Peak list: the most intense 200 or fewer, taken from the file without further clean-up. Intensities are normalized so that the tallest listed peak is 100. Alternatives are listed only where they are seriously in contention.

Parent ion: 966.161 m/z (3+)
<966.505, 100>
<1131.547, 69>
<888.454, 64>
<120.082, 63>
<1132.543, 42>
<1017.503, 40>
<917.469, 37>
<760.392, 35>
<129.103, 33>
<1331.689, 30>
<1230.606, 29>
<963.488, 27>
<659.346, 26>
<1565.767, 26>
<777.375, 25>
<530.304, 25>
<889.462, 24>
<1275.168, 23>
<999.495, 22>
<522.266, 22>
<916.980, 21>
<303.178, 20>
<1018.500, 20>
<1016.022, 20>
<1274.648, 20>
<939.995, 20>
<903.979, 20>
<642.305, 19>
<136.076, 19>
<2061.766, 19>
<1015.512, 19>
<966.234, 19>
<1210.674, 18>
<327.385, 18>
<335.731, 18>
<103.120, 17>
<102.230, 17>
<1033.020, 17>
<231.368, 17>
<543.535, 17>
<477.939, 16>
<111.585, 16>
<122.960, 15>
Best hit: FSQDSLVEIAKIAYTVNEQTENIGAR (prob. 90%)
Molecular formula: C126H202N34O44
Monoisotopic mass: 2895.4614 Da
Explained intensity: 51%
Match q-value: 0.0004
Measured neutral mass: 2895.461 Da
Stretches of unproven order: F1-S2, Q3-V7, E8-A10, K11-I12, A13-T15, N22-I23, G24-R26
Explained peaks:
120.082 → immonium F
136.076 → immonium Y
303.178 → y(3)
530.304 → y(5)
659.346 → y(6)
760.392 → y(7)
777.375 → b(7)
888.454 → y(8)
889.462 → y(8) M+1
903.979 → y(16)(2+)
999.495 → y(9)-H2O
1017.503 → y(9)
1018.500 → y(9) M+1
1131.547 → y(10)
1132.543 → y(10) M+1
1230.606 → y(11)
1331.689 → y(24)(2+)
1565.767 → y(14)

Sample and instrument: The sample was taken from Desulfofundulus sp. TPOSR. The sample: strain: TPOSR (DSM 110707); genome: GCF_011393055.1; material: cells; treatment: lactate (20 mM) as electron donor; time: mid-exponential phase. The digesting enzyme was trypsin. MS2 spectra: HCD, acquired on Orbitrap Exploris 480.